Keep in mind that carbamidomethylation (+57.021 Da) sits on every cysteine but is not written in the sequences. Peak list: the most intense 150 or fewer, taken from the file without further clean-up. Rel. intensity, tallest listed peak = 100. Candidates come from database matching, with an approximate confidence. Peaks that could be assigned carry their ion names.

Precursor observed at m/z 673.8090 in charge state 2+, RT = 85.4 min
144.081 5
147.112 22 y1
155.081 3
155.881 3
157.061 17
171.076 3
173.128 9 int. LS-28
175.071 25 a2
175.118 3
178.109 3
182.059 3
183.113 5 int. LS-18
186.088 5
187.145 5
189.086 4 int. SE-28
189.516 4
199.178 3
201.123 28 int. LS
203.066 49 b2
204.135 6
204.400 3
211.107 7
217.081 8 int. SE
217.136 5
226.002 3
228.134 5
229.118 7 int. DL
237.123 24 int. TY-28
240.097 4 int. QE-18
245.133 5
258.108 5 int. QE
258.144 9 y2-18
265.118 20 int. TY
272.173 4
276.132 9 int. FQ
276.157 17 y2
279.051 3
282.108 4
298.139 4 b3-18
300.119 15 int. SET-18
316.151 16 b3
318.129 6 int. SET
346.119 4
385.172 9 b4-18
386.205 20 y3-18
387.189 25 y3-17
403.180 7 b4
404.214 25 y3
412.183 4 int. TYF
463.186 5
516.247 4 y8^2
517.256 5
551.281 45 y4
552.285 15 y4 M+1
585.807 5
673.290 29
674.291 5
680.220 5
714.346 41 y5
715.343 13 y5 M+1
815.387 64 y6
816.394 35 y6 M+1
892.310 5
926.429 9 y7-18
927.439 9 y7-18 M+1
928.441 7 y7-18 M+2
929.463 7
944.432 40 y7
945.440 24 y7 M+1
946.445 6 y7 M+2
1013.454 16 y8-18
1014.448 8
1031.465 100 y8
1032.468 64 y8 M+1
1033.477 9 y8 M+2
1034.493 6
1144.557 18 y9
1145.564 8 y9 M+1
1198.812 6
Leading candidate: SDLSETYFQEK 99%
Molecular formula: C59H87N13O23
Calculated mass: 1345.6038 Da
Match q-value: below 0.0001
From protein: Uncharacterized protein (Bd1355, Q6MNA5)
Position in protein: 444-454
Protein's organism: Bdellovibrio bacteriovorus
Neutral mass: 1345.603 Da

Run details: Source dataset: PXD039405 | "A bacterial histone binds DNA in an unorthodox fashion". Recorded for this sample: organism: Bdellovibrio bacteriovorus; material: cells; extract: whole cell extract; method: Q Exactive, HCD, 120 min gradient. Cleaved with trypsin. Fragmentation method: HCD.